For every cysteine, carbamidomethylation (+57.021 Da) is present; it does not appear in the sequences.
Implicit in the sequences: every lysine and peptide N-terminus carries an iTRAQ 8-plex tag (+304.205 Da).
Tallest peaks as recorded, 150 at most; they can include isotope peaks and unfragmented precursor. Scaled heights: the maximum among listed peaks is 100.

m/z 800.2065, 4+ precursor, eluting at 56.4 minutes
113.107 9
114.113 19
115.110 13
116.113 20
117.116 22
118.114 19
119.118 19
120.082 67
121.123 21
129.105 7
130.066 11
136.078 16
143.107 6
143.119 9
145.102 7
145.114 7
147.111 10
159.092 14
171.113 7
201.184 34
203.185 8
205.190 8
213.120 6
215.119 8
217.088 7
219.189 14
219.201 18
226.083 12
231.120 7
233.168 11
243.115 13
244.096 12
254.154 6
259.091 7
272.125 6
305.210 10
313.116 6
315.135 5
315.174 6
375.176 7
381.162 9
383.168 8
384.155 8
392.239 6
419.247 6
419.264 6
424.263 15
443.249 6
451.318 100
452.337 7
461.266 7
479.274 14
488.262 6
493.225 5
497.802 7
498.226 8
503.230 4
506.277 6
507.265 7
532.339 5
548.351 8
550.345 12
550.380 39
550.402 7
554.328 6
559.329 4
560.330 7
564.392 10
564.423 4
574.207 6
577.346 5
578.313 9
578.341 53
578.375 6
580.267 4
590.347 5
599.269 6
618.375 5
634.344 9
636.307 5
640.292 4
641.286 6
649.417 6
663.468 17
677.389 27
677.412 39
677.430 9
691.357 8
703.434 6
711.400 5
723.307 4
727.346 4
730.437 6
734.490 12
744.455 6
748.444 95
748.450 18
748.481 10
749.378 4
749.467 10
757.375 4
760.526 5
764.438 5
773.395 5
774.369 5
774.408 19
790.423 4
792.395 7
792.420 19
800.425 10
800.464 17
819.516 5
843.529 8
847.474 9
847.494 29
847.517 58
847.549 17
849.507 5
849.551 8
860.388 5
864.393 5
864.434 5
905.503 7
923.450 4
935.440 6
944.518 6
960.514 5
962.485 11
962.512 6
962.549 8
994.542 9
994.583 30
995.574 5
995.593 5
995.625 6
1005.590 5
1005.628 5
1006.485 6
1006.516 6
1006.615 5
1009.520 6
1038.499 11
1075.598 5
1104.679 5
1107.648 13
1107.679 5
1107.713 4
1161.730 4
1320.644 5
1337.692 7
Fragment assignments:
- y1 +K, 451.318
- y2 +V, 550.380
- y3 +L, 663.468
- y4 +A, 734.490
- y7 +GVD, 1005.628
- y8 +V, 1104.679
- y9 +G, 1161.730
- b1 +S, 392.239
- b2 +S, 479.274
- b3 +V, 578.341
- b4 +V, 677.412
- b5 +A, 748.450
- b6 +V, 847.517
- b7 +F, 994.583
- b8 +I, 1107.679
- y16-H2O(2+), 944.518
- b2-H2O, 461.266
- b3-H2O, 560.330
- b5-H2O, 730.437
- a3, 550.345
- a4, 649.417
- a6, 819.516
- GVD internal, 272.125
- cleaved tag, 305.210
- reporter ion, 113.107
- reporter ion, 114.113
- reporter ion, 115.110
- reporter ion, 116.113
- reporter ion, 117.116
- reporter ion, 118.114
- reporter ion, 119.118
- b7 iso1, 995.593
Rank 1: SSVVAVFIANEENSAITGVGVDALVK - 0.90
Mods: only the fixed ones
Formula: C128[13C]14H237N35[15N]2O45
Error: +5.1 ppm
Explained intensity: 35%
Protein's organism: Arachis hypogaea
Neutral mass: 3196.797 Da
Stretches of unproven order: A9-T17, G20-D22

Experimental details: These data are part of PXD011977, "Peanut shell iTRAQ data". The sample comes from Arachis hypogaea. Peptides were generated by digestion with trypsin. Which instrument? TripleTOF 5600.